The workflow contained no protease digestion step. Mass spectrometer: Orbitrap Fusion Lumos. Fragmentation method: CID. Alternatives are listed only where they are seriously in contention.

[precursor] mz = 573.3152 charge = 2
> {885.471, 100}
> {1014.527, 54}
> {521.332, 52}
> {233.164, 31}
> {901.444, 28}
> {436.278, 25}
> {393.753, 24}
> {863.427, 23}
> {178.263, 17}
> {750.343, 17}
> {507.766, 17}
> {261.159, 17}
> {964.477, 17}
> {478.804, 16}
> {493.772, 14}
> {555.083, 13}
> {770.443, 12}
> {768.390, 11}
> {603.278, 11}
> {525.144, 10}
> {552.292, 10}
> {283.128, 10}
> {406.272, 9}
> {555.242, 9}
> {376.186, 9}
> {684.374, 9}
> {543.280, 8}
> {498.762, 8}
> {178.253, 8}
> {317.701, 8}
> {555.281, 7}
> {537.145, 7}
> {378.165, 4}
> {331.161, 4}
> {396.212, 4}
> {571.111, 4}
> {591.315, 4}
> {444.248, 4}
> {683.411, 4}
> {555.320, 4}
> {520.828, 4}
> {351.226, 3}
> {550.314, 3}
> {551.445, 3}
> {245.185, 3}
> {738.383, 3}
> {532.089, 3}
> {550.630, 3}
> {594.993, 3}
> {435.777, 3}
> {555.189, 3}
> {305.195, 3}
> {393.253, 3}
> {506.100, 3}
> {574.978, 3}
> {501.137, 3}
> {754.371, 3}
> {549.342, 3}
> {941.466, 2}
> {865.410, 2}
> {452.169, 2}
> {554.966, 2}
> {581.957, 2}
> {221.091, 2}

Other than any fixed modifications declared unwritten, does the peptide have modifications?
No.

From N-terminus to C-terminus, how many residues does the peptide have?
Its length is 9 residues.

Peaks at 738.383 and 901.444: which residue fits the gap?
The separation is 163.061, consistent with tyrosine (Y) at residue mass 163.063.

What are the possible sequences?
* FLDSKFYLL (prob. 0.99)

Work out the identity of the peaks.
245.185 (y(2)), 555.320 (y(4)), 683.411 (y(5)), 770.443 (y(6)), 885.471 (y(7)), 261.159 (b(2)), 376.186 (b(3)), 591.315 (b(5)), 738.383 (b(6)), 901.444 (b(7)), 1014.527 (b(8)), 507.766 (b(8)++), 498.762 (b(8)-H2O++), 233.164 (a(2)), 331.161 (int DSK), 444.248 (int LDSK)
Probable co-eluting peptide: YVDPQFLTY (2+), giving 283.128 (y(2)), 378.165 (b(3)), 396.212 (y(3)), 543.280 (y(4)), 603.278 (b(5)), 750.343 (b(6)), 768.390 (y(6)), 863.427 (b(7)), 964.477 (b(8))